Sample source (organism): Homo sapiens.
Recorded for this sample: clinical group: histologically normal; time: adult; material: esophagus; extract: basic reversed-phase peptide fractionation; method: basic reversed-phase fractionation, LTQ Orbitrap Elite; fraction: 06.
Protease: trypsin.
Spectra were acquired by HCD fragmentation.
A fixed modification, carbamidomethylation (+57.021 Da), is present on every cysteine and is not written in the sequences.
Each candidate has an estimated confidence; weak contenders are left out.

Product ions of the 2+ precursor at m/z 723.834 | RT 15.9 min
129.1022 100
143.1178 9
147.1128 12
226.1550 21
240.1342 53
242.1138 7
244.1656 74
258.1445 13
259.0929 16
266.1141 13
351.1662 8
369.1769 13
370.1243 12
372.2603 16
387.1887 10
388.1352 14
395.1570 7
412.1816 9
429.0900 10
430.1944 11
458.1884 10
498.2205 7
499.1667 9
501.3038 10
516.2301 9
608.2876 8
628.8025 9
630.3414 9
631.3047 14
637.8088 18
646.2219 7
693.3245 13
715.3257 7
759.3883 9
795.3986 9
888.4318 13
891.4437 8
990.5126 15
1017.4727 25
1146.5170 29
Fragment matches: 147.11 is y1; 244.17 is y2; 372.26 is y3; 501.30 is y4; 630.34 is y5; 759.39 is y6; 888.43 is y7; 1017.47 is y8; 1146.52 is y9; 637.81 is y10^2; 430.19 is b3; 129.10 is y1-H2O; 226.16 is y2-H2O; 628.80 is y10-H2O^2; 412.18 is b3-H2O; 715.33 is precursor-NH3^2; 369.18 is int KEE-H2O; 370.12 is int EEE-H2O; 387.19 is int KEE; 388.14 is int EEE; 516.23 is int KEEE
Proposed peptide: (+43.01)-EKEEEEEEKPK
Est. probability: 0.99
Modifications: carbamylation on the N-terminus
Monoisotopic mass: 1445.6522 Da
Backbone bonds with an ion: 10 of 10
Protein's organism: Homo sapiens
Measured neutral mass: 1445.653 Da
Order taken from the database: none